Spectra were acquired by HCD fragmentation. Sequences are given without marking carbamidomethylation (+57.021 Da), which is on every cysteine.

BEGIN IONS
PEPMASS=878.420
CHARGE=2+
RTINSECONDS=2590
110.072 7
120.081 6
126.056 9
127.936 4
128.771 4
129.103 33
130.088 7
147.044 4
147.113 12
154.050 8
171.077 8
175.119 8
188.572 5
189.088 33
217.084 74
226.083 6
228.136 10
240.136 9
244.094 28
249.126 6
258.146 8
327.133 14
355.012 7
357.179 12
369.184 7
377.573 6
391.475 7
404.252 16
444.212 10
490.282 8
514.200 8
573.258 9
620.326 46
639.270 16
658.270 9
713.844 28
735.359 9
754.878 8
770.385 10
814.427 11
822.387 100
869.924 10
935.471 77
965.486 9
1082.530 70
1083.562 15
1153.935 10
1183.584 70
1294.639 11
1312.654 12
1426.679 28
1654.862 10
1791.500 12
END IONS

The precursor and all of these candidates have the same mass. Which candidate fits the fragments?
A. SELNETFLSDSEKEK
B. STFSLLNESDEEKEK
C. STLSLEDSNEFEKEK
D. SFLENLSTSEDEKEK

SELNETFLSDSEKEK, choice A.

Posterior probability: 0.99
Peaks accounted for: 147.113 y1 +K; 404.252 y3 +KE; 620.326 y5 +SE; 735.359 y6 +D; 822.387 y7 +S; 935.471 y8 +L; 1082.530 y9 +F; 1183.584 y10 +T; 1426.679 y12 +NE; 713.844 y12^2+; 770.385 y13^2+ +L; 217.084 b2 +SE; 444.212 b4 +LN; 573.258 b5 +E; 129.103 y1-H2O; 130.088 y1-NH3; 258.146 y2-H2O; 1294.639 y11-H2O; 189.088 a2; 226.083 NE-H2O internal; 228.136 LN internal; 244.094 NE internal; 249.126 TF internal; 357.179 ELN internal; 120.081 imm F